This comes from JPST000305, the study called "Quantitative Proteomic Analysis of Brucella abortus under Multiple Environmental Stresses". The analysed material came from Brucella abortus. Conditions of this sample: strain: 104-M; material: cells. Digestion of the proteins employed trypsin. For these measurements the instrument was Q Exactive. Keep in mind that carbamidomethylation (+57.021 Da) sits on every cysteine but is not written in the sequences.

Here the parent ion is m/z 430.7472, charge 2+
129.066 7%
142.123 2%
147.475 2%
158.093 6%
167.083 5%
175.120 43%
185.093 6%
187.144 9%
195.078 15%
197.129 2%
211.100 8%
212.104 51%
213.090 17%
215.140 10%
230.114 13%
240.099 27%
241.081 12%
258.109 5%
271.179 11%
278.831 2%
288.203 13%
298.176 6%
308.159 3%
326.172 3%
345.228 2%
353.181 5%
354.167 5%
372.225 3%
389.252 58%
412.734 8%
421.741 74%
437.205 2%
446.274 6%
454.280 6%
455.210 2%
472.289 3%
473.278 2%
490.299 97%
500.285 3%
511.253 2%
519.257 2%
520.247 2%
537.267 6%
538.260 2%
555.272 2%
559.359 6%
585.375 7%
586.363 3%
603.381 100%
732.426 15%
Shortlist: {"QELTTIR": "confident, 99%"}
Modified residues: none; Elemental formula: C36H65N11O13; Bonds covered: 6 of 6; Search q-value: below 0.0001; From protein: Large ribosomal subunit protein bL21 (rplU, Q8VW57); Stretches of unproven order: none
Peak identities:
129.066 7% ?
142.123 2% ?
147.475 2% ?
158.093 6% y1-17
167.083 5% ?
175.120 43% y1
185.093 6% ?
187.144 9% internal-LT-28
195.078 15% ?
197.129 2% internal-LT-18
211.100 8% ?
212.104 51% ?
213.090 17% ?
215.140 10% internal-LT
230.114 13% a2
240.099 27% b2-18
241.081 12% b2-17
258.109 5% b2
271.179 11% y2-17
278.831 2% ?
288.203 13% y2
298.176 6% ?
308.159 3% ?
326.172 3% ?
345.228 2% ?
353.181 5% b3-18
354.167 5% b3-17
372.225 3% y3-17
389.252 58% y3
412.734 8% ?
421.741 74% prec-18^2
437.205 2% ?
446.274 6% ?
454.280 6% ?
455.210 2% b4-17
472.289 3% y4-18
473.278 2% ?
490.299 97% y4
500.285 3% ?
511.253 2% ?
519.257 2% ?
520.247 2% ?
537.267 6% ?
538.260 2% ?
555.272 2% b5-18
559.359 6% ?
585.375 7% y5-18
586.363 3% ?
603.381 100% y5
732.426 15% y6